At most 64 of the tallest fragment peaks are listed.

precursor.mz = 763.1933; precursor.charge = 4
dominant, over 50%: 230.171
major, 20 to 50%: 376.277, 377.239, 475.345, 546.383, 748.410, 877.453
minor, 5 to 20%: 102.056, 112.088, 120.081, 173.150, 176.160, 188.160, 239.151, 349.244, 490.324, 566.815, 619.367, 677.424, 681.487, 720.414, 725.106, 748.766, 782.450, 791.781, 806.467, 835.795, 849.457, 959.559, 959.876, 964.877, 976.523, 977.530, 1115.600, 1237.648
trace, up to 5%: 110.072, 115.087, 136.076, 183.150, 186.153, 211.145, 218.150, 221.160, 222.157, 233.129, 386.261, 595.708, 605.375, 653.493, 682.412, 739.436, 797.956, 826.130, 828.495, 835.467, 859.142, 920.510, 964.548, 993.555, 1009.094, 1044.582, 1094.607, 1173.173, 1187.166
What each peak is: 102.056 (immonium E) | 112.088 (immonium R-NH3) | 120.081 (immonium F) | 136.076 (immonium Y) | 183.150 (internal PL-CO) | 211.145 (internal PL) | 230.171 (intact tag) | 349.244 (a1) | 376.277 (y1) | 377.239 (b1) | 475.345 (y2) | 490.324 (b2) | 546.383 (y3) | 566.815 (b7++) | 619.367 (b3) | 677.424 (y4) | 681.487 (internal PLLK[+229.1629]) | 720.414 (a4) | 725.106 (y15+++) | 748.410 (b4) | 748.766 (b15+++) | 791.781 (b16+++) | 797.956 (y10++) | 806.467 (y5) | 835.467 (b17+++) | 835.795 (b17+++ M+1) | 849.457 (a5) | 859.142 (b18+++) | 877.453 (b5) | 920.510 (y6) | 959.559 (y13++) | 976.523 (b6) | 977.530 (y7) | 1115.600 (b7-NH3) | 1187.166 (b16++) | 1237.648 (y9)
Possible peptides:
  [+229.1629]-FLEEEVRPLLK[+229.1629]PYGNEMAVK[+229.1629] (confidence 0.99)
Theoretical neutral mass: 3048.7290 Da; Precursor error: +4.9 ppm; Bonds covered: 16 of 19; Protein's organism: Mus musculus

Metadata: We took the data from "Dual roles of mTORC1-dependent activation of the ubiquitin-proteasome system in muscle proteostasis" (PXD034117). The specimen is from Mus musculus. Sample conditions: material: skeletal muscle. Digestion was done with trypsin. The spectra were recorded on Q Exactive HF.